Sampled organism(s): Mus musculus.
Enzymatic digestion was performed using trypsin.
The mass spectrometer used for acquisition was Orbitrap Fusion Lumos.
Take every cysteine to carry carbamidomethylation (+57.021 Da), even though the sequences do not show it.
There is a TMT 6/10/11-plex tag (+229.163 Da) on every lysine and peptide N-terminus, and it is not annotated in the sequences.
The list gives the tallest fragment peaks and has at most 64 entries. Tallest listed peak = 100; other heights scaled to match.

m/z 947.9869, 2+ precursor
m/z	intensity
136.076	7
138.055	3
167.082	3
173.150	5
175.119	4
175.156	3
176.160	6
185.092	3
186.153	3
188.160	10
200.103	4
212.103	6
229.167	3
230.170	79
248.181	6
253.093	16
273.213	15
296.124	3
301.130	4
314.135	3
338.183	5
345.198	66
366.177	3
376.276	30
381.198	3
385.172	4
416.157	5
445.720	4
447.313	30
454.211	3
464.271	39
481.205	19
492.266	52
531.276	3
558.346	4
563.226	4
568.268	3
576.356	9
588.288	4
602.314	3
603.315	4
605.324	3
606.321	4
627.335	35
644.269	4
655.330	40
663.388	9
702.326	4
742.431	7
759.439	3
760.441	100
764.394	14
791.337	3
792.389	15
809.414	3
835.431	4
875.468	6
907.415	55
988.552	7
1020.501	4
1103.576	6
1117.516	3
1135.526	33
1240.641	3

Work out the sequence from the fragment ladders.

Since the precursor at m/z 947.9869 has charge 2+, its neutral mass is 1893.959 Da.

The y series is read from the C-terminus and starts from water plus a proton (19.018):
y1 376.276: +357.258 = K(+229.16)
y2 447.313: +71.037 = A
y3 576.356: +129.043 = E
y4 663.388: +87.032 = S
y5 760.441: +97.053 = P
y6 875.468: +115.027 = D
y7 988.552: +113.084 = L/I
y8 1103.576: +115.024 = D
y9 1240.641: +137.065 = H
Going from the last y ion to the whole peptide (MH+): 654.33 = a gap, left open

The b series goes from the N-terminus, and its starting value is a proton (1.007):
b1 345.198: +344.191 = D with the terminal +229.16
b2 492.266: +147.068 = F
b3 655.330: +163.064 = Y
b4 792.389: +137.059 = H
b5 907.415: +115.026 = D
b6 1020.501: +113.086 = L/I
b7 1135.526: +115.025 = D

Matched to DFYHDLDPSEAK, 1893.951 Da calc. Note that the steps do not separate L from I.

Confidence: 99%
Peaks accounted for: 376.276 is y1 | 447.313 is y2 | 576.356 is y3 | 663.388 is y4 | 760.441 is y5 | 875.468 is y6 | 988.552 is y7 | 1103.576 is y8 | 1240.641 is y9 | 345.198 is b1 | 492.266 is b2 | 655.330 is b3 | 792.389 is b4 | 907.415 is b5 | 1020.501 is b6 | 1135.526 is b7 | 568.268 is b7^2+ | 558.346 is y3-H2O | 742.431 is y5-H2O | 1117.516 is b7-H2O | 464.271 is a2 | 627.335 is a3 | 764.394 is a4 | 167.082 is int(PS-H2O) | 185.092 is int(PS) | 253.093 is int(HD) | 296.124 is int(PSE-H2O) | 301.130 is int(YH) | 314.135 is int(PSE) | 366.177 is int(HDL) | 385.172 is int(PSEA) | 416.157 is int(YHD) | 481.205 is int(HDLD) | 563.226 is int(FYHD) | 136.076 is immonium Y | 230.170 is cleaved tag